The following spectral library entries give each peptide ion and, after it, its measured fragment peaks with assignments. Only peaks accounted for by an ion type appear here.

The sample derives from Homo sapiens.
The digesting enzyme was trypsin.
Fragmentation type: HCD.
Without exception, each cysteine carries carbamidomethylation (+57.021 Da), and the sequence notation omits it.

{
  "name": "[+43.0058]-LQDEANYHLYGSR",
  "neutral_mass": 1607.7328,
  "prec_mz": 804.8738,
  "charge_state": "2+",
  "masses": [112.087, 129.102, 136.076, 157.097, 158.092, 175.119, 223.155, 227.067, 244.092, 245.076, 251.150, 262.149, 268.129, 285.156, 319.172, 358.175, 366.692, 373.134, 383.158, 400.183, 414.210, 415.169, 465.215, 482.234, 505.246, 512.200, 595.320, 605.294, 732.379, 895.433, 1009.478, 1080.524, 1192.555, 1209.560, 1324.601],
  "heights": [5.6, 100.0, 33.8, 25.6, 8.2, 63.5, 4.7, 4.2, 22.8, 6.7, 7.0, 4.1, 6.2, 17.0, 27.6, 3.9, 6.4, 7.7, 5.7, 7.2, 5.0, 5.5, 4.3, 47.9, 4.0, 7.0, 51.5, 4.6, 60.5, 31.2, 28.1, 49.6, 6.9, 17.9, 36.9],
  "ann": ["imm R-NH3", "a1", "imm Y", "b1", "y1-NH3", "y1", "int(HL-CO)", "int(DE-H2O)", "int(QD)", "int(DE)", "int(HL)", "y2", "b2-NH3", "b2", "y3", "y6-NH3(2+)", "y6(2+)", "int(QDE)", "b3-NH3", "b3", "int(YHL)", "int(NYH)", "y4-NH3", "y4", "y8(2+)", "b4-NH3", "y5", "y10(2+)", "y6", "y7", "y8", "y9", "y10-NH3", "y10", "y11"]
}
Confidence: very high

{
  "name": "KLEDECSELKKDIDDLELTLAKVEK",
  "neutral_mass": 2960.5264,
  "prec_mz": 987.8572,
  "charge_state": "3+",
  "masses": [129.102, 130.086, 147.113, 200.139, 201.123, 215.138, 224.175, 229.118, 242.186, 243.133, 257.197, 258.144, 276.155, 353.217, 357.211, 371.228, 375.223, 399.259, 459.171, 485.307, 486.255, 503.317, 574.354, 615.298, 680.840, 687.438, 729.353, 729.843, 738.353, 775.328, 788.486, 794.896, 843.404, 852.409, 862.356, 865.481, 900.920, 901.569, 909.923, 929.537, 945.145, 966.465, 973.383, 981.842, 986.072, 991.399, 1021.976, 1030.612, 1030.986, 1076.483, 1087.536, 1104.484, 1129.046, 1138.052, 1143.697, 1174.127, 1185.589, 1194.593, 1230.115, 1232.578, 1238.643, 1258.724, 1296.163, 1335.185, 1343.690, 1351.669, 1355.748, 1360.680, 1373.750, 1408.212, 1417.221, 1475.702, 1486.837, 1601.857, 1729.951],
  "heights": [100.0, 4.2, 8.8, 9.7, 7.3, 5.3, 4.2, 8.9, 11.9, 3.3, 4.3, 15.1, 15.5, 6.6, 5.1, 10.1, 23.7, 3.4, 3.3, 6.0, 20.4, 21.1, 21.5, 6.2, 12.5, 11.5, 5.8, 3.8, 21.9, 4.0, 21.4, 16.2, 4.1, 19.2, 6.3, 7.7, 3.8, 21.3, 17.3, 5.2, 4.8, 17.2, 4.0, 12.6, 4.5, 15.7, 3.7, 18.5, 18.7, 3.9, 9.9, 19.7, 7.6, 13.9, 14.5, 5.1, 5.3, 8.6, 15.9, 15.4, 8.8, 13.6, 8.1, 3.8, 4.0, 5.8, 3.7, 20.6, 19.6, 6.4, 11.8, 3.7, 10.4, 18.4, 7.6],
  "ann": ["y1-H2O", "y1-NH3", "y1", "int(AK)", "int(DI-CO)", "int(LT)", "b2-H2O", "int(DI)", "b2", "int(LE)", "int(KK)", "y2-H2O", "y2", "b3-H2O", "y3-H2O", "b3", "y3", "int(LTLA)", "int(DIDD)", "y4-H2O", "b4", "y4", "y5", "b5", "b11(2+)", "y6", "b12-H2O(2+)", "b12-NH3(2+)", "b12(2+)", "b6", "y7", "b13(2+)", "b14-H2O(2+)", "b14(2+)", "b7", "y15(2+)", "b15-H2O(2+)", "y8", "b15(2+)", "y16(2+)", "y24(3+)", "b16(2+)", "b8-H2O", "parent-H2O(3+)", "y17(2+)", "b8", "b17-H2O(2+)", "y9", "b17(2+)", "a9", "b18(2+)", "b9", "b19-H2O(2+)", "b19(2+)", "y10", "y20(2+)", "b20-H2O(2+)", "b20(2+)", "b21(2+)", "b10", "y21(2+)", "y11", "y22(2+)", "b23-NH3(2+)", "b23(2+)", "y23-H2O(2+)", "y12-H2O", "b11", "y12", "b24(2+)", "y24(2+)", "b12", "y13", "y14", "y15"]
}
Confidence: very high

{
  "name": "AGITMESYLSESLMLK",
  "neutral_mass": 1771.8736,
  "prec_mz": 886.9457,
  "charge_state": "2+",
  "masses": [129.103, 136.076, 147.113, 201.124, 205.102, 215.140, 233.096, 242.151, 260.197, 272.160, 325.187, 343.199, 362.139, 391.239, 456.230, 474.241, 504.328, 591.357, 672.302, 720.402, 807.432, 920.511, 1083.573, 1170.610, 1299.645, 1430.693, 1431.703, 1531.748],
  "heights": [8.2, 12.1, 14.5, 7.4, 9.5, 15.2, 26.9, 28.2, 12.2, 10.8, 36.4, 40.6, 15.0, 27.5, 14.0, 10.7, 9.6, 17.0, 8.5, 13.1, 97.2, 72.1, 52.6, 100.0, 87.1, 42.4, 44.1, 28.2],
  "ann": ["y1-H2O", "imm Y", "y1", "int(LS)", "int(TM-CO)", "int(IT)", "int(TM)", "b3", "y2", "int(GIT)", "b4-H2O", "b4", "int(TME)", "y3", "b5-H2O", "b5", "y4", "y5", "b7-H2O", "y6", "y7", "y8", "y9", "y10", "y11", "y12", "y12 13C", "y13"]
}
Confidence: very high

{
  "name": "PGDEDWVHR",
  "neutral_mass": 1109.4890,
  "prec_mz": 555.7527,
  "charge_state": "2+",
  "masses": [110.072, 127.087, 155.082, 159.091, 173.056, 175.120, 217.081, 245.076, 270.109, 312.179, 371.156, 399.152, 411.250, 478.717, 496.168, 507.227, 514.180, 538.239, 546.747, 597.327, 712.355, 841.399, 936.385, 956.425, 996.427, 1013.446],
  "heights": [16.2, 10.8, 21.1, 2.2, 2.6, 42.7, 1.8, 4.2, 36.8, 35.3, 4.8, 17.7, 21.6, 3.4, 4.5, 18.2, 27.7, 4.9, 11.4, 65.1, 37.9, 27.6, 4.7, 34.6, 3.7, 100.0],
  "ann": ["imm H", "a2", "b2", "imm W", "int(GD)", "y1", "int(DE-CO)", "int(DE)", "b3", "y2", "a4", "b4", "y3", "y7(2+)", "b5-H2O", "y8(2+)", "b5", "int(DWVH)", "parent-H2O(2+)", "y4", "y5", "y6", "b8", "y7", "y8-NH3", "y8"]
}
Confidence: very high